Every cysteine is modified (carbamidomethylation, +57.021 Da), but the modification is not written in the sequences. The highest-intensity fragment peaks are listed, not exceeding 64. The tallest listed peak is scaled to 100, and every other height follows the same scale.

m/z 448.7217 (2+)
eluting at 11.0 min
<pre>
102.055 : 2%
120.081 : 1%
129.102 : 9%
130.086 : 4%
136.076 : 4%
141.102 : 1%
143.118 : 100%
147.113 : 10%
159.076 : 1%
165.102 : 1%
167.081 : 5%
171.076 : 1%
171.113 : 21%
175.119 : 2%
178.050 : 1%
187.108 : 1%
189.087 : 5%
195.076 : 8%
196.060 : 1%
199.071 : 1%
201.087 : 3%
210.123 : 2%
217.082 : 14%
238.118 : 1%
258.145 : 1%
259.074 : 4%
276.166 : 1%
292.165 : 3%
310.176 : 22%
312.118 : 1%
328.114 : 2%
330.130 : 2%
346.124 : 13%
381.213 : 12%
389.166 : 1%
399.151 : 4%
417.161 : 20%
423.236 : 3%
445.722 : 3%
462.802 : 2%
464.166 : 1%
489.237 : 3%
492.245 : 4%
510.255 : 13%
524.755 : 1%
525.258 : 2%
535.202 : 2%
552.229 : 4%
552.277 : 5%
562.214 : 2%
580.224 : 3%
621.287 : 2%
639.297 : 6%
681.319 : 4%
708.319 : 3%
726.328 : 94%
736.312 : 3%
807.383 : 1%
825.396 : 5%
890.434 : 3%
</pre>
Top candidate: AVSEEAYK
Confidence: firm, 99%
Modifications: none | Formula: C39H61N9O15 | Precursor error: +0.2 ppm | Matched intensity: 83% | Cleavages seen: 7 of 7 | Protein match: Myomesin-1 (MYOM1, P52179) | Neutral mass: 895.429 Da
Assignments:
147.113 → y1
310.176 → y2
381.213 → y3
510.255 → y4
639.297 → y5
726.328 → y6
825.396 → y7
171.113 → b2
258.145 → b3
129.102 → y1-H2O
130.086 → y1-NH3
292.165 → y2-H2O
492.245 → y4-H2O
621.287 → y5-H2O
708.319 → y6-H2O
807.383 → y7-H2O
143.118 → a2
187.108 → internal VS
189.087 → internal SE-CO
199.071 → internal SE-H2O
201.087 → internal EA
217.082 → internal SE
312.118 → internal EEA-H2O
328.114 → internal SEE-H2O
330.130 → internal EEA
346.124 → internal SEE
417.161 → internal SEEA
102.055 → imm E
136.076 → imm Y

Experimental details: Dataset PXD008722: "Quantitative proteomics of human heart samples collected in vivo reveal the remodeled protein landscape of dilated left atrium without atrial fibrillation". The analysed material came from Homo sapiens. Digest: trypsin. How were the spectra acquired? On Q Exactive, using HCD.